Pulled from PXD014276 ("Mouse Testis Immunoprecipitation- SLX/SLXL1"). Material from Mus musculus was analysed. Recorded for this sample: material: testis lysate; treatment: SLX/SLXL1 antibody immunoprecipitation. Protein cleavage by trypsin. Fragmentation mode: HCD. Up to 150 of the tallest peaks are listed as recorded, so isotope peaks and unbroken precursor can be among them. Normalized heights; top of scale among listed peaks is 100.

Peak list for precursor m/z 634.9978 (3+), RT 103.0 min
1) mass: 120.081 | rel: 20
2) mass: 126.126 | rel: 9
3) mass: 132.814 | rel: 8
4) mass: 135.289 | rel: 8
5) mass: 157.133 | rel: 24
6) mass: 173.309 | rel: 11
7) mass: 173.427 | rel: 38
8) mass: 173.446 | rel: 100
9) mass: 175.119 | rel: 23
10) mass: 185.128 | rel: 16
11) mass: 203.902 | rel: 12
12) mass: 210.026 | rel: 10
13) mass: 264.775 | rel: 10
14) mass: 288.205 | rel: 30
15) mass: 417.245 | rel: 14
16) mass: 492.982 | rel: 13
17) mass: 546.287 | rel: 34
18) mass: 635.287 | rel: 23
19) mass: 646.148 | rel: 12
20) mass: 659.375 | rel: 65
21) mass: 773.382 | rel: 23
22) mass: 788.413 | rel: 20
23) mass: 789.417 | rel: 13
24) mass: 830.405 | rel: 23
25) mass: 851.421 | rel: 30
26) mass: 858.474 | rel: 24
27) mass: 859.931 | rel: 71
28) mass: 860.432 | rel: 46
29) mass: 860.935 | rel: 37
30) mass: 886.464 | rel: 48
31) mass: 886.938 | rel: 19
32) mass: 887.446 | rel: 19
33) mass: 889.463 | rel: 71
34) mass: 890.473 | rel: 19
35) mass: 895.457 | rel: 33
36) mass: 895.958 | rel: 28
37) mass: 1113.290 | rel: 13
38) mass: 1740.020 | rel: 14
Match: LASERDTLQTELEELR
Chance of being right: 99%
PTMs: none
Chemical formula: C79H135N23O31
Monoisotopic mass: 1901.9694 Da
Error: +1.1 ppm
Organism: Mus musculus
Measured neutral mass: 1901.972 Da
Fragment ions: 157.13 [a2], 175.12 [y1], 185.13 [b2], 288.21 [y2], 417.25 [y3], 546.29 [y4], 659.38 [y5], 773.38 [b7], 788.41 [y6], 789.42 [y6 13C], 851.42 [y14-NH3++], 859.93 [y14++], 860.43 [y14++ 13C], 860.94 [y14++ 13C2], 886.46 [b8], 886.94 [y15-NH3++], 887.45 [y15-NH3++ 13C], 889.46 [y7], 890.47 [y7 13C], 895.46 [y15++], 895.96 [y15++ 13C]